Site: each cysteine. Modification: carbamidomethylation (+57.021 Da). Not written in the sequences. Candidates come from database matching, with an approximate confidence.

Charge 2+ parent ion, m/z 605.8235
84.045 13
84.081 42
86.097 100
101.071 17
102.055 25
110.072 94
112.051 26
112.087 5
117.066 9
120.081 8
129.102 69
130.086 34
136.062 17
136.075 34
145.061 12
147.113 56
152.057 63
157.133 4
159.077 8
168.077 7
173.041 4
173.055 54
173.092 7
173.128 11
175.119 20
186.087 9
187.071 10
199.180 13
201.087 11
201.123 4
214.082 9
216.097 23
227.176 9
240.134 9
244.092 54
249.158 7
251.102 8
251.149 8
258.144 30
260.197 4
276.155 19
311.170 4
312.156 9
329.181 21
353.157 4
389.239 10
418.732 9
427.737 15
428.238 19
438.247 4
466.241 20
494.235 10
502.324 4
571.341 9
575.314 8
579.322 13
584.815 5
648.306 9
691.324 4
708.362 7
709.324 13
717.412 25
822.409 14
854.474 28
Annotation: 147.113 y1 +K; 276.155 y2 +E; 389.239 y3 +L; 502.324 y4 +L; 717.412 y6 +SQ; 854.474 y7 +H; 427.737 y7^2; 173.055 b1 +(carb)-E; 244.092 b2 +A; 494.235 b4 +IH; 709.324 b6 +SQ; 822.409 b7 +L; 129.102 y1-H2O; 130.086 y1-NH3; 258.144 y2-H2O; 418.732 y7-H2O^2; 145.061 a1; 216.097 a2; 329.181 a3; 466.241 a4; 199.180 int(LL-CO); 227.176 int(LL); 251.149 int(IH); 353.157 int(HSQ); 84.045 imm(E-H2O); 84.081 imm(K-NH3); 86.097 imm(L/I); 101.071 imm(Q); 102.055 imm(E); 110.072 imm(H)
First choice: (carb)-EAIHSQLLEK
Confidence in the match: confident
Molecular formula: C52H87N15O18; Mass error: -2.4 ppm; Protein's organism: Homo sapiens; Observed mass: 1209.632 Da

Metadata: Taxonomy: Homo sapiens. Conditions of this sample: material: lung tissue; clinical group: adjacent non-tumor lung; method: label-free LC-MS/MS, Q Exactive, basic reversed-phase fractionation; fraction: bRPLC fraction 05. The proteins underwent trypsin digestion. MS2 fragmentation method: HCD.